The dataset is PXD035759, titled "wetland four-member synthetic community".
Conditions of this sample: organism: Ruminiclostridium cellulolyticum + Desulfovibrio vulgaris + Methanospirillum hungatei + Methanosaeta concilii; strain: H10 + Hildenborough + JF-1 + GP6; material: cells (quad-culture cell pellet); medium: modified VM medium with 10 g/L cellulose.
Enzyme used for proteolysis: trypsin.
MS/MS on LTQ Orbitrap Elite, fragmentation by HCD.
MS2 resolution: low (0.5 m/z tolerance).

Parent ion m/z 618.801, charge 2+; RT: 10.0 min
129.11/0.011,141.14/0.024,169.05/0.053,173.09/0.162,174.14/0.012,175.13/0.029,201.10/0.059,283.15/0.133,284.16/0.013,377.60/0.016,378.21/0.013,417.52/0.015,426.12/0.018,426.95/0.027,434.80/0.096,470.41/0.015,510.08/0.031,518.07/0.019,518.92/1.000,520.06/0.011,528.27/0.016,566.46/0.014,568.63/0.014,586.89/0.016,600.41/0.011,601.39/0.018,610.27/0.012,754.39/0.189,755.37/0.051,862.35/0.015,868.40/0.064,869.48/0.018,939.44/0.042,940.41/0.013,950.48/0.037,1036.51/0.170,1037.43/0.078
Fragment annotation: a(2)+ = 173.09, y(1)+ = 175.13, b(2)+ = 201.10, y(7)++ = 434.80, y(9)++ = 518.92, y(4)+ = 528.27, y(6)+ = 754.39, y(6)+ isotope = 755.37, y(7)+ = 868.40, y(7)+ isotope = 869.48, y(8)+ = 939.44, y(8)+ isotope = 940.41, y(9)+ = 1036.51, y(9)+ isotope = 1037.43
Ranking: {"TVPANPQ[Deamidated]THDR": "95%"}
Elemental formula: C51H81N17O19
Theoretical neutral mass: 1235.5895 Da
Matched intensity: 78%
Cleavages seen: 6 of 10
Source protein: Major tropism determinant N-terminal domain-containing protein (Ccel_1095, B8HZV4)
Location: 191-201